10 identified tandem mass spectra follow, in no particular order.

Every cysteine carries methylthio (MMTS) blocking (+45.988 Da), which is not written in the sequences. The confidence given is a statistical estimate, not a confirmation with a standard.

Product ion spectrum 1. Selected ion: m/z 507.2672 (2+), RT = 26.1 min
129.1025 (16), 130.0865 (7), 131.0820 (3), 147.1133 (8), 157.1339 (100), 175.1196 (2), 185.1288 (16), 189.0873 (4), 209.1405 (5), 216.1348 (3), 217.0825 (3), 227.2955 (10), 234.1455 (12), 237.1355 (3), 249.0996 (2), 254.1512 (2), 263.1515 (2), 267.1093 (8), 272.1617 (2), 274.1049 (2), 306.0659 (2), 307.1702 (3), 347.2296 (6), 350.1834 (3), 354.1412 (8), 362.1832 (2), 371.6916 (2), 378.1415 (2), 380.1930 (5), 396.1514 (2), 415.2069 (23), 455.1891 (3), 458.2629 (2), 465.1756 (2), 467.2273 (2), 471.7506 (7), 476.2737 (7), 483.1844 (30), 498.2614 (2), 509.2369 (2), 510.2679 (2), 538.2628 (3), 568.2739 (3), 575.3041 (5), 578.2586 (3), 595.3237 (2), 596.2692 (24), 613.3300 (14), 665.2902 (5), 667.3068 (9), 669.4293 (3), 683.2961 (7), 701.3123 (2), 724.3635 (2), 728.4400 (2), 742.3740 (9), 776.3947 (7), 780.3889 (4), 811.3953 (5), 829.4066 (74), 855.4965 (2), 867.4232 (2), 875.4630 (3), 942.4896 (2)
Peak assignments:
y1-H2O: 129.1025
y1-NH3: 130.0865
y1: 147.1133
a2: 157.1339
b2: 185.1288
internal-SE-CO: 189.0873
y2-H2O: 216.1348
internal-SE: 217.0825
y2: 234.1455
internal-EH-H2O: 249.0996
b3-H2O: 254.1512
internal-EH: 267.1093
b3: 272.1617
y5++: 307.1702
y3: 347.2296
internal-SEH: 354.1412
internal-HEI-H2O: 362.1832
y6++: 371.6916
internal-EHE-H2O: 378.1415
internal-HEI: 380.1930
internal-EHE: 396.1514
y7++: 415.2069
y4-H2O: 458.2629
internal-ISEH: 467.2273
y8++: 471.7506
y4: 476.2737
internal-SEHE: 483.1844
prec-H2O++: 498.2614
internal-EHEI: 509.2369
a5: 510.2679
b5: 538.2628
y5-H2O: 595.3237
y5: 613.3300
b6: 667.3068
y6-H2O: 724.3635
y6: 742.3740
b7: 780.3889
y7-H2O: 811.3953
y7: 829.4066
b8: 867.4232
y8: 942.4896
Candidates, best first: {"AISEHEISK": "99%"}
Share of listed intensity explained: 80%; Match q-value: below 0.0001

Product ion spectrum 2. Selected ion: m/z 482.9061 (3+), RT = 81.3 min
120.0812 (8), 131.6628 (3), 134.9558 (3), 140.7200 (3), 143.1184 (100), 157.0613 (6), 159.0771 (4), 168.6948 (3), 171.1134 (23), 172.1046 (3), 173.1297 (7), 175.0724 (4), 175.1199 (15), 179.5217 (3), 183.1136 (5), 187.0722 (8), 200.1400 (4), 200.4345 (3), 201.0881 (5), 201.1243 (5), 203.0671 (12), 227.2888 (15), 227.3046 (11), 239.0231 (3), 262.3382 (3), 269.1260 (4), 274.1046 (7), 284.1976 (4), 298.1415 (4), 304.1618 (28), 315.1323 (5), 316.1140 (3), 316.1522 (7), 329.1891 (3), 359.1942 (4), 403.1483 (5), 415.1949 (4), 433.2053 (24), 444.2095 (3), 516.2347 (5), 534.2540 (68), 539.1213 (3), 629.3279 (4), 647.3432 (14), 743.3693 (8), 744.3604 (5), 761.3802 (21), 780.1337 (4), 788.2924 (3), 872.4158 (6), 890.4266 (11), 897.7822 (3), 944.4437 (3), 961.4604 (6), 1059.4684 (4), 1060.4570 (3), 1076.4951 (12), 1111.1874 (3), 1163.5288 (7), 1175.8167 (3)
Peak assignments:
a2: 143.1184
internal-DA-CO: 159.0771
b2: 171.1134
internal-LS-CO: 173.1297
internal-SD-CO: 175.0724
y1: 175.1199
internal-LS-H2O: 183.1136
internal-DA: 187.0722
internal-AE: 201.0881
internal-LS: 201.1243
internal-SD: 203.0671
internal-SDA: 274.1046
b3: 284.1976
internal-LSD-H2O: 298.1415
y2: 304.1618
internal-AEN: 315.1323
internal-DAE: 316.1140
internal-LSD: 316.1522
internal-SDAE: 403.1483
y3-H2O: 415.1949
y3: 433.2053
y4: 534.2540
y5-H2O: 629.3279
y5: 647.3432
y6-H2O: 743.3693
y6-NH3: 744.3604
y6: 761.3802
y7-H2O: 872.4158
y7: 890.4266
y8-NH3: 944.4437
y8: 961.4604
y9-NH3: 1059.4684
y9: 1076.4951
y10: 1163.5288
Candidates, best first: {"GILSDAENLTEER": "99%"}
Share of listed intensity explained: 80%; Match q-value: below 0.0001

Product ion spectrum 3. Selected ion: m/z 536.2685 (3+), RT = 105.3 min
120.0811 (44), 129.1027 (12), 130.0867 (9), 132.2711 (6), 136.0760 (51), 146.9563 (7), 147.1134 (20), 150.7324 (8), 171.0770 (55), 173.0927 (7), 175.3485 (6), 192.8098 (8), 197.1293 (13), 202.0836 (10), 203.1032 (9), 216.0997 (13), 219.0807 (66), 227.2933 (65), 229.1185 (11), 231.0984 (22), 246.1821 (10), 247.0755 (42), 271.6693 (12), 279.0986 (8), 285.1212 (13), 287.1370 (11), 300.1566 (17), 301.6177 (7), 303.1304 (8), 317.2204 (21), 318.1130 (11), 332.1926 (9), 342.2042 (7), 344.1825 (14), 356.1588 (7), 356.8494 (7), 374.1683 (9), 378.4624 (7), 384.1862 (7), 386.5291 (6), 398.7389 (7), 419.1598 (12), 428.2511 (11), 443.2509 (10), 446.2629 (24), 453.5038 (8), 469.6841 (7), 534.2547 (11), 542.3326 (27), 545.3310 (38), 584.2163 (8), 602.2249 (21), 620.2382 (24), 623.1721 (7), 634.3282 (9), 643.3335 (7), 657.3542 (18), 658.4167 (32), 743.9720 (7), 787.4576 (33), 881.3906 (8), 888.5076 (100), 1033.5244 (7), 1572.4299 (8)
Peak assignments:
y1-H2O: 129.1027
y1-NH3: 130.0867
y1: 147.1134
internal-AT: 173.0927
internal-NS: 202.0836
internal-TE-CO: 203.1032
internal-TN: 216.0997
a2: 219.0807
internal-VE: 229.1185
internal-TE: 231.0984
y2: 246.1821
b2: 247.0755
internal-TNS-H2O: 285.1212
internal-ATN: 287.1370
internal-VEA: 300.1566
internal-TNS: 303.1304
y3: 317.2204
b3: 318.1130
internal-ELV: 342.2042
internal-TEL: 344.1825
internal-ATNS: 374.1683
b4: 419.1598
y4-H2O: 428.2511
internal-VTEL: 443.2509
y4: 446.2629
y5: 545.3310
b6-H2O: 602.2249
b6: 620.2382
y6: 658.4167
y7: 787.4576
y8: 888.5076
Candidates, best first: {"DMATNSVTELVEAVK": "90%"}
Share of listed intensity explained: 58%; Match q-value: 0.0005

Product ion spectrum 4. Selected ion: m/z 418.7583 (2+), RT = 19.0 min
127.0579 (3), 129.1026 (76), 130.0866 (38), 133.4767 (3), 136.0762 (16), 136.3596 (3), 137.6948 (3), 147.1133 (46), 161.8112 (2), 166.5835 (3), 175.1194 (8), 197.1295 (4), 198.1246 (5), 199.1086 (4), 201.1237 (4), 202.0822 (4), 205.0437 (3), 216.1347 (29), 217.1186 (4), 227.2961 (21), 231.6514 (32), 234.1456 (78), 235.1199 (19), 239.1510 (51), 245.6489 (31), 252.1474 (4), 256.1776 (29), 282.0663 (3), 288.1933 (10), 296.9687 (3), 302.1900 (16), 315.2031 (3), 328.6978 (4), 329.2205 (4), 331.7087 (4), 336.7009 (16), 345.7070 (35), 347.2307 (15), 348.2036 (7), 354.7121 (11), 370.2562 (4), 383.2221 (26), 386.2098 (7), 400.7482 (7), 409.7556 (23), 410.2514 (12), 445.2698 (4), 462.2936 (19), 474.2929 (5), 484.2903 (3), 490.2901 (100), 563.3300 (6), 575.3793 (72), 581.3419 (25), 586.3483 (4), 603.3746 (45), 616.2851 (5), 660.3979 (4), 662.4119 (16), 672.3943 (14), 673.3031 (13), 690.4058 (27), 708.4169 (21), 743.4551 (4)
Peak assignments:
y1-H2O: 129.1026
y1-NH3: 130.0866
y1: 147.1133
internal-LS: 201.1237
y2-H2O: 216.1347
y2-NH3: 217.1186
y2: 234.1456
internal-PH: 235.1199
b2-NH3: 239.1510
b4++: 245.6489
b2: 256.1776
b5++: 302.1900
y3-H2O: 329.2205
b6-H2O++: 336.7009
b6++: 345.7070
y3: 347.2307
internal-PHL: 348.2036
prec-H2O++: 409.7556
prec-NH3++: 410.2514
a4: 462.2936
y4: 484.2903
b4: 490.2901
y5-H2O: 563.3300
a5: 575.3793
y5: 581.3419
b5-NH3: 586.3483
b5: 603.3746
a6: 662.4119
b6-H2O: 672.3943
b6: 690.4058
Candidates, best first: {"VRPHLSK": "99%"}
Share of listed intensity explained: 78%; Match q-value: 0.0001

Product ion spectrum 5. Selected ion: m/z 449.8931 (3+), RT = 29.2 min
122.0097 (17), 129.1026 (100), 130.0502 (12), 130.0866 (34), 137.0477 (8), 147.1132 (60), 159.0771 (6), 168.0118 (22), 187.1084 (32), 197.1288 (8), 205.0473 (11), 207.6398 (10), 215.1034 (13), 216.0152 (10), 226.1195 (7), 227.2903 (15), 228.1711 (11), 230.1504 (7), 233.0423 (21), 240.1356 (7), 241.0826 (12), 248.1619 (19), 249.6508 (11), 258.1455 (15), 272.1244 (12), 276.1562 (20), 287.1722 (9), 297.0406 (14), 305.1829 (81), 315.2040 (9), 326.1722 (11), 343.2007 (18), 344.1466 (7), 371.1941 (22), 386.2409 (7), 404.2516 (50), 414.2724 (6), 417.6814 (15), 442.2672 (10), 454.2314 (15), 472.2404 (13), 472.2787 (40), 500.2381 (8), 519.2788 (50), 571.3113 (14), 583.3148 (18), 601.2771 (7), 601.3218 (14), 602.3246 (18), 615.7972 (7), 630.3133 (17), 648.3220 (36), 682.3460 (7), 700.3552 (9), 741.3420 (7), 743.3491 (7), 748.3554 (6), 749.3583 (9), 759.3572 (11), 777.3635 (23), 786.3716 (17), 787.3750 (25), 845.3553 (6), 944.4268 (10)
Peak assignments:
y1-H2O: 129.1026
y1-NH3: 130.0866
y1: 147.1132
internal-GT: 159.0771
internal-DV-CO: 187.1084
internal-DV: 215.1034
b2: 228.1711
y2-H2O: 230.1504
internal-VGT-H2O: 240.1356
y2: 248.1619
internal-VGT: 258.1455
internal-DVG: 272.1244
y3-H2O: 287.1722
y3: 305.1829
a3: 315.2040
b3-NH3: 326.1722
b3: 343.2007
internal-DVE: 344.1466
y4-H2O: 386.2409
y4: 404.2516
a4: 414.2724
b4: 442.2672
internal-KDVE: 472.2404
y5: 519.2788
b5: 571.3113
y11-H2O++: 615.7972
y6-H2O: 630.3133
y6: 648.3220
b6-H2O: 682.3460
b6: 700.3552
y7-H2O: 759.3572
y7: 777.3635
b8: 944.4268
Candidates, best first: {"VKDVEEEDVGTK": "99%"}
Share of listed intensity explained: 62%; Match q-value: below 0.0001

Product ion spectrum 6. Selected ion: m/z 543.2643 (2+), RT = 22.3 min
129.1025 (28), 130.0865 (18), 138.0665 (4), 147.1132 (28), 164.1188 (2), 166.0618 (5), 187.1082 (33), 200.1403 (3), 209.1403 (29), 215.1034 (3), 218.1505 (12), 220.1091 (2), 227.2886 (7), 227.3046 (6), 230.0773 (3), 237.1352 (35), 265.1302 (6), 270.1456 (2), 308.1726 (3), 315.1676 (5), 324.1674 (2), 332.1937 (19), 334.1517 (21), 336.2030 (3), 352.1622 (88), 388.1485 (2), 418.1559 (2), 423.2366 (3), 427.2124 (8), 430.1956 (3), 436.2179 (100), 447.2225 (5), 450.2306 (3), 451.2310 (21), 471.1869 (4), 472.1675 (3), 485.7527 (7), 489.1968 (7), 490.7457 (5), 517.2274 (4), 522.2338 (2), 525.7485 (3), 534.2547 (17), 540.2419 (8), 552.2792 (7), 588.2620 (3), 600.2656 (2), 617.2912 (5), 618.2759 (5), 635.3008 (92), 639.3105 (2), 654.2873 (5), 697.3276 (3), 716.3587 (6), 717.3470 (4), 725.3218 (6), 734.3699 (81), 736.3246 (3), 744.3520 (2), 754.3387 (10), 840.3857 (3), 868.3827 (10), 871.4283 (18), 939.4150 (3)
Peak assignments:
y1-H2O: 129.1025
y1-NH3: 130.0865
y1: 147.1132
a2: 187.1082
y2-H2O: 200.1403
internal-VH-CO: 209.1403
b2: 215.1034
y2: 218.1505
internal-DN: 230.0773
internal-VH: 237.1352
y3-NH3: 315.1676
a3: 324.1674
y3: 332.1937
b3-H2O: 334.1517
internal-VHV: 336.2030
b3: 352.1622
internal-SDNA: 388.1485
internal-TSDN: 418.1559
a4: 423.2366
y8-H2O++: 427.2124
y4-NH3: 430.1956
y8++: 436.2179
y4: 447.2225
b4: 451.2310
y9++: 485.7527
y5-NH3: 517.2274
y5: 534.2547
b5: 552.2792
y6-H2O: 617.2912
y6-NH3: 618.2759
y6: 635.3008
b6: 639.3105
y7-H2O: 716.3587
y7-NH3: 717.3470
y7: 734.3699
b7-H2O: 736.3246
b7: 754.3387
a8: 840.3857
b8: 868.3827
y8: 871.4283
b9: 939.4150
Candidates, best first: {"DVHVTSDNAK": "99%"}
Share of listed intensity explained: 89%; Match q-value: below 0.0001

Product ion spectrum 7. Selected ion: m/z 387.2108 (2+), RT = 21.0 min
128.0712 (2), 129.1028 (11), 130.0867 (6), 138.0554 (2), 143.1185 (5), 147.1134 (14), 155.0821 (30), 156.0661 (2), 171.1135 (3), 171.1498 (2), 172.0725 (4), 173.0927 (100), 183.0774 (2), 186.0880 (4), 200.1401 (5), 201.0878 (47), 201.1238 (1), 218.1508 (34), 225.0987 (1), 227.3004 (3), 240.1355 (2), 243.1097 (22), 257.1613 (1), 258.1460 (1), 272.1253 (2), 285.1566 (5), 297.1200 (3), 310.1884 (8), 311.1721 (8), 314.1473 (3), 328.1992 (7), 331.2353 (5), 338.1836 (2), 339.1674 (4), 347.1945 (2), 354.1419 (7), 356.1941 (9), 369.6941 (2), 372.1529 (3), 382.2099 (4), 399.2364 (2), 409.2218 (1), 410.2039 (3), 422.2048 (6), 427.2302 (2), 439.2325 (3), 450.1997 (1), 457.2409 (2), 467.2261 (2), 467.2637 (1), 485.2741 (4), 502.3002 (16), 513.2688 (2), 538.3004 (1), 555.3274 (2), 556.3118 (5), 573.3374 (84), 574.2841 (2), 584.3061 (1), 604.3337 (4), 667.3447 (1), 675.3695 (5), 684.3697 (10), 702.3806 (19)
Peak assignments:
y1-H2O: 129.1028
y1-NH3: 130.0867
internal-GI-CO: 143.1185
y1: 147.1134
internal-GI: 171.1135
internal-NG: 172.0725
a2: 173.0927
b2-H2O: 183.0774
internal-AN: 186.0880
y2-H2O: 200.1401
b2: 201.0878
y2-NH3: 201.1238
y2: 218.1508
internal-ANG: 243.1097
b3: 272.1253
internal-NGI: 285.1566
y3: 331.2353
internal-ANGI: 356.1941
internal-EANG: 372.1529
y5-NH3: 485.2741
y5: 502.3002
y6-NH3: 556.3118
y6: 573.3374
y7-H2O: 684.3697
y7: 702.3806
Candidates, best first: {"AEANGIAK": "99%"}
Share of listed intensity explained: 75%; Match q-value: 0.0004

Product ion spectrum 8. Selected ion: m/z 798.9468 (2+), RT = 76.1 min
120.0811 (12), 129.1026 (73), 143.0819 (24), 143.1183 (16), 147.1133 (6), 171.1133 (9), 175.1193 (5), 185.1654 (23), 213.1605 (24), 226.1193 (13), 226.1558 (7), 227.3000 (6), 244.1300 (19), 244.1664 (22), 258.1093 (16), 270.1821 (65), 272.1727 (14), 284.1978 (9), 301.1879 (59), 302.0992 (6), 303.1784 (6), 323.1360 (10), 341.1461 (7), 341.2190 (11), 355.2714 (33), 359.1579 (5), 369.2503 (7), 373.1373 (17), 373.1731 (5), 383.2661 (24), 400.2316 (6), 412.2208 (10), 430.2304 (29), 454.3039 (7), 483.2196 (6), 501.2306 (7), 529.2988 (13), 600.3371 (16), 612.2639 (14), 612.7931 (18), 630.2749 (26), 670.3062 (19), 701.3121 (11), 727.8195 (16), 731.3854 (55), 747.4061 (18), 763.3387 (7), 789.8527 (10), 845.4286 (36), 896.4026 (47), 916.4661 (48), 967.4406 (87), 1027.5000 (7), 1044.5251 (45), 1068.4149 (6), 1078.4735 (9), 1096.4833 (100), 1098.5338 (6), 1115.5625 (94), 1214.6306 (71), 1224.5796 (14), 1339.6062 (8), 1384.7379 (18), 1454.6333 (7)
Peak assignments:
imm F: 120.0811
y1: 175.1193
a2: 185.1654
b2: 213.1605
b3: 270.1821
y2: 272.1727
internal-LGI: 284.1978
internal-GIVA: 341.2190
a4: 355.2714
b4: 383.2661
y3: 400.2316
y6: 731.3854
y7: 845.4286
y8: 916.4661
y9-NH3: 1027.5000
y9: 1044.5251
y10-NH3: 1098.5338
y10: 1115.5625
y11: 1214.6306
y13: 1384.7379
Candidates, best first: {"VLGIVAQANPSFQPR": "99%"}
Share of listed intensity explained: 42%; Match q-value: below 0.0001

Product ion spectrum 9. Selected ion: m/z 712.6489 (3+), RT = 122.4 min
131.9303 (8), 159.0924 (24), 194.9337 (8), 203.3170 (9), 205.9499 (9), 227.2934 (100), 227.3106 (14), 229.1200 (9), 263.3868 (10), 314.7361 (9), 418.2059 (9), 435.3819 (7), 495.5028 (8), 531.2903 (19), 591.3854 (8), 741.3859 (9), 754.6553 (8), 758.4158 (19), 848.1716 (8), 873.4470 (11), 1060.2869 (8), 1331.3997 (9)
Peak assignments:
imm W: 159.0924
b2: 229.1200
y3: 418.2059
y4: 531.2903
y6-NH3: 741.3859
y6: 758.4158
y7: 873.4470
Candidates, best first: {"LDAACIDDVDWDNLLENR": "90%"}
Share of listed intensity explained: 31%; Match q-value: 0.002

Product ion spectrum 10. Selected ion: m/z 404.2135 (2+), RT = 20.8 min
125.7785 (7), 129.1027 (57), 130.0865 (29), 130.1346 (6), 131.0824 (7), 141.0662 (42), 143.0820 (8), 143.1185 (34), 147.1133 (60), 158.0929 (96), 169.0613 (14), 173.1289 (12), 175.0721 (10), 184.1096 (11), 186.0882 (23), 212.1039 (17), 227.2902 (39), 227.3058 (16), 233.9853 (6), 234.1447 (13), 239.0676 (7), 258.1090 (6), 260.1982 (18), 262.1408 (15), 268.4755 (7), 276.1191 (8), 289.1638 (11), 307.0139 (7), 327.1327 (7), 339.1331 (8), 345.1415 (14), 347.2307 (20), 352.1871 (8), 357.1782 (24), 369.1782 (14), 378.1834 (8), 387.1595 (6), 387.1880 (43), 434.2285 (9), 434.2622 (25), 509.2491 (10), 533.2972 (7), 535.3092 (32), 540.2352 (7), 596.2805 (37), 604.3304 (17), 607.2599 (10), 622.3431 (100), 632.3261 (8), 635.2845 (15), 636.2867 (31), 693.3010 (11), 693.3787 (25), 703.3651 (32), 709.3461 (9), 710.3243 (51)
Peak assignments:
y1-H2O: 129.1027
y1-NH3: 130.0865
y1: 147.1133
a2: 158.0929
b2-NH3: 169.0613
b2: 186.0882
internal-STS-H2O: 258.1090
y2: 260.1982
internal-STS: 276.1191
y3: 347.2307
y4: 434.2622
y5: 535.3092
y6-H2O: 604.3304
y6: 622.3431
y7: 693.3787
Candidates, best first: {"NASTSSLK": "99%"}
Share of listed intensity explained: 45%; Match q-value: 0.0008

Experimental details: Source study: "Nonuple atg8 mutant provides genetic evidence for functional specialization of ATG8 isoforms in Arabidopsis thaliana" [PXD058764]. The sample is from Arabidopsis thaliana. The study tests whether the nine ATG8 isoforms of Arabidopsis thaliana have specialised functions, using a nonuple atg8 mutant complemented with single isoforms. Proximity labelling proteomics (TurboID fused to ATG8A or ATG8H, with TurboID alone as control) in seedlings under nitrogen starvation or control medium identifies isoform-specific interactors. Seedlings in ½ MS or nitrogen-free ½ MS overnight, 50 µM biotin 1 h; streptavidin pull-down, on-bead trypsin digestion; nanoLC C18 120 min gradient, Orbitrap Exploris 480 DDA with FAIMS (CV −45/−60/−75 V). The sample: strain: Col-0; material: seedlings, 7-day-old; extract: streptavidin pull-down of biotinylated proteins, on-bead trypsin digest. enzyme=trypsin. MS instrument: Orbitrap Exploris 480 | fragmentation: HCD.